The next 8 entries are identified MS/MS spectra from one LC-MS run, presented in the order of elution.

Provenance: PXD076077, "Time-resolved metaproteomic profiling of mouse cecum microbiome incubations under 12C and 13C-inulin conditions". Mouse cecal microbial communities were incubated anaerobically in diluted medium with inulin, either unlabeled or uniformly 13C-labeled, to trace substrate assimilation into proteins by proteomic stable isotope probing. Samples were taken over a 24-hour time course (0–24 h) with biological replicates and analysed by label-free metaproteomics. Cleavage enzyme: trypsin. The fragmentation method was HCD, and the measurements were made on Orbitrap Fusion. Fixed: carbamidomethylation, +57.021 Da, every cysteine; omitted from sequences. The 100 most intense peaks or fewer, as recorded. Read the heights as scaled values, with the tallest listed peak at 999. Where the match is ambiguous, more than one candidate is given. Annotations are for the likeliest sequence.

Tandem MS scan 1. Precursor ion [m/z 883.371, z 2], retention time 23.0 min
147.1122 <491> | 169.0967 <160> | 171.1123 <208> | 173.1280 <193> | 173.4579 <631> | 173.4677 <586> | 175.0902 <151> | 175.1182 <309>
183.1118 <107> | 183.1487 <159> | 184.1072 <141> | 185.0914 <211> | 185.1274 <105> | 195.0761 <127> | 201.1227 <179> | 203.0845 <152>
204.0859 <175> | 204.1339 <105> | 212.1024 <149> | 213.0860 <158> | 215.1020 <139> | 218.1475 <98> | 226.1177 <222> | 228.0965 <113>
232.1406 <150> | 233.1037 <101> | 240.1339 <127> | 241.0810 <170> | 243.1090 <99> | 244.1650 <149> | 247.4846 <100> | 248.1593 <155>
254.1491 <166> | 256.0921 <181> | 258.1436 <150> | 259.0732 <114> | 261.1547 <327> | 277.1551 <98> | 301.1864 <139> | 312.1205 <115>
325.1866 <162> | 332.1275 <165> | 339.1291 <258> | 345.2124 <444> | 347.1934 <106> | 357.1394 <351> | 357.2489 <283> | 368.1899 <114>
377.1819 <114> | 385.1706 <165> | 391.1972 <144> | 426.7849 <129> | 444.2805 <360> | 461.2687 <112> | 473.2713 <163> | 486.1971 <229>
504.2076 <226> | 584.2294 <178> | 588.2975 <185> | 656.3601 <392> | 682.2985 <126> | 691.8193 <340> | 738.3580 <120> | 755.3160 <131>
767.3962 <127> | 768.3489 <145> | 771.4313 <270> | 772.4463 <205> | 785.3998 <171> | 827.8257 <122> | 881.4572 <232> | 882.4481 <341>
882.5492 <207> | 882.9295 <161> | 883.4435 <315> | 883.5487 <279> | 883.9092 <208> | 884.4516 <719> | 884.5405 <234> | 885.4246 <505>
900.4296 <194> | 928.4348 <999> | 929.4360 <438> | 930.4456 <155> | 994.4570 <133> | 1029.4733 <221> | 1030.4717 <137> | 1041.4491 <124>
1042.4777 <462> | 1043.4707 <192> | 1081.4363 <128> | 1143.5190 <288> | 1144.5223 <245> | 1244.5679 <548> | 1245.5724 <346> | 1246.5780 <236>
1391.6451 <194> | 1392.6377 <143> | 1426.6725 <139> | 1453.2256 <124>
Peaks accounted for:
147.1122  y1
357.2489  y3
444.2805  y4
656.3601  y6
785.3998  y7
900.4296  y8
1029.4733  y9
203.0845  b2
332.1275  b3
767.3962  y7-18
175.0902  a2
1030.4717  y9 isotope
Possible sequences: {"MAEEM[+15.9949]QEDEPDSPLK via the M+1 peak": 0.90}

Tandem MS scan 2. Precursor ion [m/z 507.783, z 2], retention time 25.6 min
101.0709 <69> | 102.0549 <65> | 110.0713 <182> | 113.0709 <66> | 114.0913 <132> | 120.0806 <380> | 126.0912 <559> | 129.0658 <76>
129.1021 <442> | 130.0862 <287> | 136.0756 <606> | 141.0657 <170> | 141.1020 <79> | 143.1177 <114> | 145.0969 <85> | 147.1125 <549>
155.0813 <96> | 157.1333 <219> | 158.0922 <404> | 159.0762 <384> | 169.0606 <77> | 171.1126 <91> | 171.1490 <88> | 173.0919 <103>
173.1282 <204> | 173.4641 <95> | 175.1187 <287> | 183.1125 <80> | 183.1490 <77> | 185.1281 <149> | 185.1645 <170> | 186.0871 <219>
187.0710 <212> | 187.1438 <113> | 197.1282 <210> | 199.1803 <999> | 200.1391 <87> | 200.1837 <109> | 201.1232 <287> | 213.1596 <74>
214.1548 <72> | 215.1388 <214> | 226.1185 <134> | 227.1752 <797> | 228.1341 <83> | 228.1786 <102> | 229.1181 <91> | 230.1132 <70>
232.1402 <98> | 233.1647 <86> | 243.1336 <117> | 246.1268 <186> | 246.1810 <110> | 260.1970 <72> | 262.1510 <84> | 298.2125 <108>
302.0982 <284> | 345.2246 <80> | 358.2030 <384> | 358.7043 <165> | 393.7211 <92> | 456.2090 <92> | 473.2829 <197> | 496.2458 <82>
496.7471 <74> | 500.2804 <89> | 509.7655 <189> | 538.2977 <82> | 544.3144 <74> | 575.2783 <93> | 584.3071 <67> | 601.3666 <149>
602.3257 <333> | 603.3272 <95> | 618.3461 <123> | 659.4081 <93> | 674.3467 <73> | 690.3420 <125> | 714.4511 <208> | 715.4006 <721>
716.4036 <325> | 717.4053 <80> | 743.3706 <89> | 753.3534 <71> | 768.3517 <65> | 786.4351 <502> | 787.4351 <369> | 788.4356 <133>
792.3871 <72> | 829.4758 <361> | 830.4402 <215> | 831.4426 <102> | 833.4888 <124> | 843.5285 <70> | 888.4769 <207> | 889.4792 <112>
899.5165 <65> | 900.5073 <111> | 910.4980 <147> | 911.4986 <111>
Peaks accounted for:
147.1125  y1
246.1810  y2
601.3666  y5
714.4511  y6
829.4758  y7
900.5073  y8
186.0871  b2
129.1021  y1-18
130.0862  y1-17
169.0606  b2-17
158.0922  a2
101.0709  imm(Q)
Possible sequences: {"NADLNQLVK": 0.90}

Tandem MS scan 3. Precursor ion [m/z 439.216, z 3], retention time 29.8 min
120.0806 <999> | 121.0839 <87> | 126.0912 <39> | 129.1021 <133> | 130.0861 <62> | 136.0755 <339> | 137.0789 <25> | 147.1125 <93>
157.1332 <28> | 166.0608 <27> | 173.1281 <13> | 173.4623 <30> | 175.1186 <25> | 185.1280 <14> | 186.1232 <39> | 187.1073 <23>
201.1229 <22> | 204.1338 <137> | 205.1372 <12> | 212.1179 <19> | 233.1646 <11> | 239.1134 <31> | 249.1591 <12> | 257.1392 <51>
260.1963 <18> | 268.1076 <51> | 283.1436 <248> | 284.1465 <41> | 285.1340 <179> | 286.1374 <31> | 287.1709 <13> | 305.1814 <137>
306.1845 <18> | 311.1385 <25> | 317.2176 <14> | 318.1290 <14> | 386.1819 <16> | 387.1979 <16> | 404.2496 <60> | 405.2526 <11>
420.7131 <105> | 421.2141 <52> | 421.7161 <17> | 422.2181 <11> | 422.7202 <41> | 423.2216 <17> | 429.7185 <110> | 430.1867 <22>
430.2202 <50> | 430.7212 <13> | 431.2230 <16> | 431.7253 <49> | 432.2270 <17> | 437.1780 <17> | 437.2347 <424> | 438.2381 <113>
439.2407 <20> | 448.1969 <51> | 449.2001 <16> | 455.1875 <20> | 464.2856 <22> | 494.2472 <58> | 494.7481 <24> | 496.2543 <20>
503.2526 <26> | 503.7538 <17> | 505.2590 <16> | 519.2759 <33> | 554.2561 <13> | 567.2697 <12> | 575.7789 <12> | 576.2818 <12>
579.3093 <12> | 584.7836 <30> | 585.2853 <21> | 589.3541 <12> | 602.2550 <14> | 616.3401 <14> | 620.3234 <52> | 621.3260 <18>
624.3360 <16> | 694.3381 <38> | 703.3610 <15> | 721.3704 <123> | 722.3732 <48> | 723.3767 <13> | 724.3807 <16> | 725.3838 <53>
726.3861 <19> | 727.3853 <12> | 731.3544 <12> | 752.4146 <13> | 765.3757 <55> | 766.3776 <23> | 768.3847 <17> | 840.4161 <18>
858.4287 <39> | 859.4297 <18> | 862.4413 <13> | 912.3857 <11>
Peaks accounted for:
147.1125  y1
204.1338  y2
305.1814  y3
404.2496  y4
519.2759  y5
620.3234  y6
721.3704  y7
858.4287  y8
429.7185  y8^2+
503.2526  y9^2+
584.7836  y10^2+
311.1385  b2
912.3857  b7
129.1021  y1-18
130.0861  y1-17
186.1232  y2-18
187.1073  y2-17
287.1709  y3-18
703.3610  y7-18
840.4161  y8-18
420.7131  y8-18^2+
494.2472  y9-18^2+
575.7789  y10-18^2+
283.1436  a2
173.1281  int VT-28
201.1229  int VT
239.1134  int HT
257.1392  int FH-28
285.1340  int FH
318.1290  int TTD
386.1819  int FHT
448.1969  int YFH
455.1875  int HTTD
120.0806  imm(F)
136.0755  imm(Y)
121.0839  imm(F) isotope
137.0789  imm(Y) isotope
205.1372  y2 isotope
284.1465  a2 isotope
286.1374  int FH isotope
306.1845  y3 isotope
405.2526  y4 isotope
421.2141  y8-18^2+ isotope
421.7161  y8-18^2+ 2nd isotope
422.2181  y8-18^2+ 3rd isotope
430.2202  y8^2+ isotope
430.7212  y8^2+ 2nd isotope
449.2001  int YFH isotope
494.7481  y9-18^2+ isotope
503.7538  y9^2+ isotope
576.2818  y10-18^2+ isotope
585.2853  y10^2+ isotope
621.3260  y6 isotope
722.3732  y7 isotope
723.3767  y7 2nd isotope
859.4297  y8 isotope
Possible sequences: {"FYFHTTDVTGK": 0.99}

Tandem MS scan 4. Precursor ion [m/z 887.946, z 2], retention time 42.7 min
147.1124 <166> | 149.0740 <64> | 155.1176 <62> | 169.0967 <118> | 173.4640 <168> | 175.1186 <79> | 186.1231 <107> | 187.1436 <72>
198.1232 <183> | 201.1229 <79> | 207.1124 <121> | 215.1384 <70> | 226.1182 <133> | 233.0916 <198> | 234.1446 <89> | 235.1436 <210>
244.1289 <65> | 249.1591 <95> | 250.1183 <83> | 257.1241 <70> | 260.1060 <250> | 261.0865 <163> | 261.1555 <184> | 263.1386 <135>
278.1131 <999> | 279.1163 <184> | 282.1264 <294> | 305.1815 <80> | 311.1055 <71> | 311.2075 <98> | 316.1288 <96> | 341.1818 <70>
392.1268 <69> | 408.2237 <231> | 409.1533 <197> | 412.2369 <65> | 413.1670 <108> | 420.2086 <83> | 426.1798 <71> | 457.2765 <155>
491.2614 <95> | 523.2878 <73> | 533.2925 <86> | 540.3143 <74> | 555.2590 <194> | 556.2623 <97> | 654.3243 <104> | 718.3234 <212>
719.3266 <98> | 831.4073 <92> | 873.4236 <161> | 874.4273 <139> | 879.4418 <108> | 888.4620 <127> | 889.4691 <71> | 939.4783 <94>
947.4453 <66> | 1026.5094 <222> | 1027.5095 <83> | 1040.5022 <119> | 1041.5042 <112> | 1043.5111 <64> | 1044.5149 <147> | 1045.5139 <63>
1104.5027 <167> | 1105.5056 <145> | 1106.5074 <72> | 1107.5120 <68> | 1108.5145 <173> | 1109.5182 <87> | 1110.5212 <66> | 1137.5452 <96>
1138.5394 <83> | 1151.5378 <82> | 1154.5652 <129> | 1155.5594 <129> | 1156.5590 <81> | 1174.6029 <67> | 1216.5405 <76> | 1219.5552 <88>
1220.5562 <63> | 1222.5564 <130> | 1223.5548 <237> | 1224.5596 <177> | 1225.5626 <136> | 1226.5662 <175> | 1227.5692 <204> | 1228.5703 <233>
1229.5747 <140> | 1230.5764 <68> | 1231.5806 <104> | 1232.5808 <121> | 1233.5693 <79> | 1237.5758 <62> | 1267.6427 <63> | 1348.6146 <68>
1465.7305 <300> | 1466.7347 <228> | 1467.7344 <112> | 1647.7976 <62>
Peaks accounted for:
147.1124  y1
234.1446  y2
305.1815  y3
420.2086  y4
533.2925  y5
939.4783  y9
1026.5094  y10
1154.5652  y11
1267.6427  y12
263.1386  b2
1137.5452  y11-17
235.1436  a2
1027.5095  y10 isotope
1138.5394  y11-17 isotope
1155.5594  y11 isotope
1156.5590  y11 2nd isotope
Possible sequences: {"VYTGSLQSGSYVLN[+0.9840]ASK": 0.90}

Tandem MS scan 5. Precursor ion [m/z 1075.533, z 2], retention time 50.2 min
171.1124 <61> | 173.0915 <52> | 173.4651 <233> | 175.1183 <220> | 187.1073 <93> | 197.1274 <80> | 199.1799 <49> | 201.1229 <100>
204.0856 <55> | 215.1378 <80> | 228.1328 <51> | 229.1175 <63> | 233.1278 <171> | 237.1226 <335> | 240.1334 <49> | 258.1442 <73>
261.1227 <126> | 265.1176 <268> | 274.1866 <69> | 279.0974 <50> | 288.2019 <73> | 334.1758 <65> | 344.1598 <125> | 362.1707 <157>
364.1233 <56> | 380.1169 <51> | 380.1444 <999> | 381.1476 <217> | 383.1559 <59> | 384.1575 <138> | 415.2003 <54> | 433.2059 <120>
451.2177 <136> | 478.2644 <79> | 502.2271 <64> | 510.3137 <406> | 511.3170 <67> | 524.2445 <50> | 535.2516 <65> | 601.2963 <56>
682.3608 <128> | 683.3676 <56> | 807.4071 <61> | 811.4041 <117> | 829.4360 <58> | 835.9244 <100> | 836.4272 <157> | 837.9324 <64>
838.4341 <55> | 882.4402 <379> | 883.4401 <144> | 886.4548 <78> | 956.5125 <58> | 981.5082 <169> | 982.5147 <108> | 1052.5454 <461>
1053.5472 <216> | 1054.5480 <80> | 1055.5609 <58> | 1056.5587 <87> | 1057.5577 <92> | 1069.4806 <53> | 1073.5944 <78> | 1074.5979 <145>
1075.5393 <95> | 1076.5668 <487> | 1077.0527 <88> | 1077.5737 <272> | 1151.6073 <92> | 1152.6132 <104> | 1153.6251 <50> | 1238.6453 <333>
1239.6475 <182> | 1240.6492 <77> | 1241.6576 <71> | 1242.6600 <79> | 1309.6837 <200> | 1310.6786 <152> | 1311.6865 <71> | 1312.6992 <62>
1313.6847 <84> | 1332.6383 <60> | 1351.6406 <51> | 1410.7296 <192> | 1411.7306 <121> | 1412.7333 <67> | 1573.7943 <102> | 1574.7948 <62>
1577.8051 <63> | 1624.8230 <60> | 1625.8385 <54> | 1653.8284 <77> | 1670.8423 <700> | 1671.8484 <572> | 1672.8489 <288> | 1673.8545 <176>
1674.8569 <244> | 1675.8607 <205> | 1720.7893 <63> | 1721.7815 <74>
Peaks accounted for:
175.1183  y1
274.1866  y2
510.3137  y4
682.3608  y6
811.4041  y7
882.4402  y8
981.5082  y9
1052.5454  y10
1151.6073  y11
1238.6453  y12
1309.6837  y13
1410.7296  y14
1573.7943  y15
1670.8423  y16
835.9244  y16^2+
265.1176  b2
380.1444  b3
1653.8284  y16-17
237.1226  a2
171.1124  int VA
173.0915  int TA
187.1073  int SV
197.1274  int VP
233.1278  int PY-28
240.1334  int ASV-18
258.1442  int ASV
261.1227  int PY
279.0974  int YD
344.1598  int PYT-18
362.1707  int PYT
433.2059  int PYTA
381.1476  b3 isotope
511.3170  y4 isotope
683.3676  y6 isotope
836.4272  y16^2+ isotope
883.4401  y8 isotope
982.5147  y9 isotope
1053.5472  y10 isotope
1054.5480  y10 2nd isotope
1152.6132  y11 isotope
1153.6251  y11 2nd isotope
1239.6475  y12 isotope
1240.6492  y12 2nd isotope
1241.6576  y12 3rd isotope
1310.6786  y13 isotope
1311.6865  y13 2nd isotope
1312.6992  y13 3rd isotope
1411.7306  y14 isotope
1412.7333  y14 2nd isotope
1574.7948  y15 isotope
1671.8484  y16 isotope
1672.8489  y16 2nd isotope
1673.8545  y16 3rd isotope
Possible sequences: {"TYDVPYTASVAVAEGDHVVR via the M+1 peak": 0.99}

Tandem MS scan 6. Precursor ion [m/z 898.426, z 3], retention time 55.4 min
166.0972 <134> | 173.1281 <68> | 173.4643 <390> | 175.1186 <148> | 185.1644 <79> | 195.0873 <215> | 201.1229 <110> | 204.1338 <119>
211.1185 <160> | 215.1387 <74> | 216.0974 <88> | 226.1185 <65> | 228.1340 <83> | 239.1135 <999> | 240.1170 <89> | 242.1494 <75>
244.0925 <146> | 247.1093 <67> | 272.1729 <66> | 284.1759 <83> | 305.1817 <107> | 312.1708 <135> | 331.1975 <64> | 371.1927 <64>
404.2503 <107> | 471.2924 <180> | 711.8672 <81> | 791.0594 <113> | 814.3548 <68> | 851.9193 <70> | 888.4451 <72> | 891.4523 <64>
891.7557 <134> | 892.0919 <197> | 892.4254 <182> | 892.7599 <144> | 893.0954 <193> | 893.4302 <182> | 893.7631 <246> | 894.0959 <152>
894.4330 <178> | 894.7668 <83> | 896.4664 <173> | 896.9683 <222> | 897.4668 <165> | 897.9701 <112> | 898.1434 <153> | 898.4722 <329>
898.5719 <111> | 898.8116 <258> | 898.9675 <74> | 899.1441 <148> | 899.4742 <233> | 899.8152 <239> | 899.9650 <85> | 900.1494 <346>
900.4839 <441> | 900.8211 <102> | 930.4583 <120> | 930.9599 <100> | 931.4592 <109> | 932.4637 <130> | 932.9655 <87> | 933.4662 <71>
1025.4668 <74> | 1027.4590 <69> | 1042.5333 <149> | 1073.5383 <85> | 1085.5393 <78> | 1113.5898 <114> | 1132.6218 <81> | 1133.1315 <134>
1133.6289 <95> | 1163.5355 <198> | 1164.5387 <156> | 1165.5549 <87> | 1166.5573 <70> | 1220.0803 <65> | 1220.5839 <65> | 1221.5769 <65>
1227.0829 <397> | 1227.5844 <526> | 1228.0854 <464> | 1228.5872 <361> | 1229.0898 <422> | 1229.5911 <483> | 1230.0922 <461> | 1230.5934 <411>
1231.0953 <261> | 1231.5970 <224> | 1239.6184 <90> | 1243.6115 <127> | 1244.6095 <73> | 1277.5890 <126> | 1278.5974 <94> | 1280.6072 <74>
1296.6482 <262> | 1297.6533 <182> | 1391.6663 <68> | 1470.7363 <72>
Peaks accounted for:
204.1338  y2
305.1817  y3
404.2503  y4
930.4583  y15^2+
1227.0829  y20^2+
239.1135  b2
814.3548  b7-18
1027.4590  b16-18^2+
211.1185  a2
891.7557  precursor-18^3+
240.1170  b2 isotope
892.0919  precursor-18^3+ isotope
892.4254  precursor-18^3+ 2nd isotope
892.7599  precursor-18^3+ 3rd isotope
930.9599  y15^2+ isotope
931.4592  y15^2+ 2nd isotope
1227.5844  y20^2+ isotope
1228.0854  y20^2+ 2nd isotope
1228.5872  y20^2+ 3rd isotope
Possible sequences: {"HTPFFSDYRPQFYFHTTDVTGK via the M+2 peak": 0.90}

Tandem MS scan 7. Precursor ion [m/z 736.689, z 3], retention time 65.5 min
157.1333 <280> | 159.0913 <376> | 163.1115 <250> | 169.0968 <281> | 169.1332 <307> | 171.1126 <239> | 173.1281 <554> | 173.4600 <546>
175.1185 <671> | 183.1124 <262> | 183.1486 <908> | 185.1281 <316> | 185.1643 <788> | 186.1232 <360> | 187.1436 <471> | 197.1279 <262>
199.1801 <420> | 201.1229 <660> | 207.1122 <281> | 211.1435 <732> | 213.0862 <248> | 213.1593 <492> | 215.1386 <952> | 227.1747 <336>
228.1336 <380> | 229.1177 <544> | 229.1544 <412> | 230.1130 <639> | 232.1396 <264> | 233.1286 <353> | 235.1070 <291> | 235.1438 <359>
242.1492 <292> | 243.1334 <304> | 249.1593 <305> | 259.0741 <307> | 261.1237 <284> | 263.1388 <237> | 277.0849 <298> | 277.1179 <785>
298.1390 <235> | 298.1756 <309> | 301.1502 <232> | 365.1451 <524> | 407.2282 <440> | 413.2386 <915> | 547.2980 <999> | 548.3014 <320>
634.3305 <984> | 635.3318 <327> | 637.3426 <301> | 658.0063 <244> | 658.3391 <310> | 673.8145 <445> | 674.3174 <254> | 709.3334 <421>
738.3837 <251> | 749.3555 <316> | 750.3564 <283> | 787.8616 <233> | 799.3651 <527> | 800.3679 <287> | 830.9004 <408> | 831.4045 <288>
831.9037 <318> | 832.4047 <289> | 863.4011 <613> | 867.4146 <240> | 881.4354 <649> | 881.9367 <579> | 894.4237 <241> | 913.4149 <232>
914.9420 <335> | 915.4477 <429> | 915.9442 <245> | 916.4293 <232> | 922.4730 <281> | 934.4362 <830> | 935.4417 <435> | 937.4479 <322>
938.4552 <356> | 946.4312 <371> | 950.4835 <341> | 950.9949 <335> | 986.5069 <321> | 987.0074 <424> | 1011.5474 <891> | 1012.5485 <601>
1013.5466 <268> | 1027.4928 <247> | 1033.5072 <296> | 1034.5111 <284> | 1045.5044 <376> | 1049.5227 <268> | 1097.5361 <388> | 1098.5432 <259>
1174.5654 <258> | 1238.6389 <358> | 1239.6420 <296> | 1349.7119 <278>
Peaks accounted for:
175.1185  y1
232.1396  y2
547.2980  y5
634.3305  y6
749.3555  y7
863.4011  y8
934.4362  y9
1033.5072  y10
229.1177  b2
916.4293  y9-18
201.1229  a2
298.1756  a3
548.3014  y5 isotope
635.3318  y6 isotope
750.3564  y7 isotope
935.4417  y9 isotope
1034.5111  y10 isotope
Possible sequences: {"IDPPTLQM[+15.9949]DFVANDSPFAGR via the M+1 peak": 0.99}

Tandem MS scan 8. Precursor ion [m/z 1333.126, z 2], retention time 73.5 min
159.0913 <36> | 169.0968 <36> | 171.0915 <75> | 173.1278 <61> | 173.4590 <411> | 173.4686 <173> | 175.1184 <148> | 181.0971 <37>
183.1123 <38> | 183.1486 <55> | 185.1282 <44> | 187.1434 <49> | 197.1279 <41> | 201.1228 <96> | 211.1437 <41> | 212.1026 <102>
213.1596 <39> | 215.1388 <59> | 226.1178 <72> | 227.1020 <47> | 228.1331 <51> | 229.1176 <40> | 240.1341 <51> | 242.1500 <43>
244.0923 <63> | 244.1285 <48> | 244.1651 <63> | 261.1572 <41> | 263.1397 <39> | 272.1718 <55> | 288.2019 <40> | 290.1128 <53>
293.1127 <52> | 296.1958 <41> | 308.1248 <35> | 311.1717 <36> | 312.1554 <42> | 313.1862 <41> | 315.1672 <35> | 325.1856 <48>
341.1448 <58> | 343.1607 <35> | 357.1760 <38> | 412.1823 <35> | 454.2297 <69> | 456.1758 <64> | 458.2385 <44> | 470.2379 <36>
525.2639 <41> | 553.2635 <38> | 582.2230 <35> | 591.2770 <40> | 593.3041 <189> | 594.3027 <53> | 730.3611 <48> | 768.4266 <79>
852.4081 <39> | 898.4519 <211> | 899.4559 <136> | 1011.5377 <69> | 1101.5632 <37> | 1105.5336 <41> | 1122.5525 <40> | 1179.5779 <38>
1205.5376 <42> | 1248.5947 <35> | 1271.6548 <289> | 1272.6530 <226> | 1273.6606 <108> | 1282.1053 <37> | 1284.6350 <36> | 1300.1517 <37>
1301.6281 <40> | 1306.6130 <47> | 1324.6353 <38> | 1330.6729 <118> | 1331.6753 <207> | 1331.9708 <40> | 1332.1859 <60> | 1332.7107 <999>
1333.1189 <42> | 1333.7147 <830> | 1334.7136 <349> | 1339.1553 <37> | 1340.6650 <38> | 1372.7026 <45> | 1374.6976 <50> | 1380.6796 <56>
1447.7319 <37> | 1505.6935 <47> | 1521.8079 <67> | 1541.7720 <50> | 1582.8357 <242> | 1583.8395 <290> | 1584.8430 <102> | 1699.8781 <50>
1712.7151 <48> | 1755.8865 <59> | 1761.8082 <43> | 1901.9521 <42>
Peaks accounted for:
175.1184  y1
593.3041  y5
730.3611  y6
898.4519  y8
1011.5377  y9
1271.6548  y11
1372.7026  y12
1582.8357  y14
1901.9521  y17
308.1248  b3
290.1128  b3-18
582.2230  b5-18
456.1758  int YYE
594.3027  y5 isotope
899.4559  y8 isotope
1272.6530  y11 isotope
1273.6606  y11 2nd isotope
1583.8395  y14 isotope
1584.8430  y14 2nd isotope
Possible sequences: {"GSYYEYFGDPLTPYLPAHPSSFR via the M+1 peak": 0.99}